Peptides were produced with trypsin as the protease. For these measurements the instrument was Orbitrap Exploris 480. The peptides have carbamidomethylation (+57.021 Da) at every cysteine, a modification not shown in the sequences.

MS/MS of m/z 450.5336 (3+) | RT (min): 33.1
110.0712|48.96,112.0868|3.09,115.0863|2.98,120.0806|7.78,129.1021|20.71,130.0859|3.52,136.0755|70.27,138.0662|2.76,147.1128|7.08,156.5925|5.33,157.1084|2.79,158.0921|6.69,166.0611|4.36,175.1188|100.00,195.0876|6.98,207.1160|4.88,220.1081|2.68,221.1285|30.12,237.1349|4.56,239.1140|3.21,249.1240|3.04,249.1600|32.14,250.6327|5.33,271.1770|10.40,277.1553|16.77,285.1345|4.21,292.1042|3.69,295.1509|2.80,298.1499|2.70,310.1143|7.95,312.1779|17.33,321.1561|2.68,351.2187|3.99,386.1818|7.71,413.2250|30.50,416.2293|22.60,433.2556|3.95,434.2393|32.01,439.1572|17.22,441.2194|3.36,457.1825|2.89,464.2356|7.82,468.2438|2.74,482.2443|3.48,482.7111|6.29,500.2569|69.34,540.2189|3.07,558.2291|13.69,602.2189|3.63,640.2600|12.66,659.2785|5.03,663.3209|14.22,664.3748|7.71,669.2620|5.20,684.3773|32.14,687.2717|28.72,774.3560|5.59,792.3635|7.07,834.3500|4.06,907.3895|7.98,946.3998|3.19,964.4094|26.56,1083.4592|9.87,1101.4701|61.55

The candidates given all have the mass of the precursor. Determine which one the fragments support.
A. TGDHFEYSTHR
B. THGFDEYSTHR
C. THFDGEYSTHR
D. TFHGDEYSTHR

D (TFHGDEYSTHR).

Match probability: 99%
Annotated peaks: 175.1188 y1 | 312.1779 y2 | 156.5925 y2++ | 413.2250 y3 | 207.1160 y3++ | 500.2569 y4 | 250.6327 y4++ | 663.3209 y5 | 792.3635 y6 | 907.3895 y7 | 964.4094 y8 | 482.7111 y8++ | 1101.4701 y9 | 249.1240 b2 | 386.1818 b3 | 558.2291 b5 | 687.2717 b6 | 157.1084 y1-H2O | 158.0921 y1-NH3 | 295.1509 y2-NH3 | 482.2443 y4-H2O | 774.3560 y6-H2O | 946.3998 y8-H2O | 1083.4592 y9-H2O | 540.2189 b5-H2O | 669.2620 b6-H2O | 221.1285 a2 | 659.2785 a6 | 195.0876 internal-HG | 239.1140 internal-TH | 285.1345 internal-FH | 310.1143 internal-HGD | 439.1572 internal-HGDE | 457.1825 internal-FHGD | 110.0712 H immonium | 112.0868 R-NH3 immonium | 120.0806 F immonium | 136.0755 Y immonium